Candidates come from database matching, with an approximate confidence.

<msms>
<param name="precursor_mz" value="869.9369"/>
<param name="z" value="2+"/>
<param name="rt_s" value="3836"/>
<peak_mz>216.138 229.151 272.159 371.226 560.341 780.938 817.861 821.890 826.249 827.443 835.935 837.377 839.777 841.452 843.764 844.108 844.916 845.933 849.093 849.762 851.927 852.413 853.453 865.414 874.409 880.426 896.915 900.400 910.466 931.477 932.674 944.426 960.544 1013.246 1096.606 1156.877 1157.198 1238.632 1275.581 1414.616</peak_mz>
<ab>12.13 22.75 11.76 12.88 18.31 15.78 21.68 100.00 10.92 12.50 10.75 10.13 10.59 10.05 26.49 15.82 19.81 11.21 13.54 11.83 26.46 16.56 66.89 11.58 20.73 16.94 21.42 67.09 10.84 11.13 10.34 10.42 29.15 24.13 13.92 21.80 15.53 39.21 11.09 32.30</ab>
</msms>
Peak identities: y10 1096.606
Best hit: (-17.03)-QVMVSDPIISDEPVAR
Probability: 60%

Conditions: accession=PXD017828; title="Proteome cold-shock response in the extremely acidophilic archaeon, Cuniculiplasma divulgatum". Species sampled: Cuniculiplasma divulgatum. Sample details: strain: S5 (JCM 30642T); material: cells; medium: modified DSMZ medium 88. Digestion: trypsin.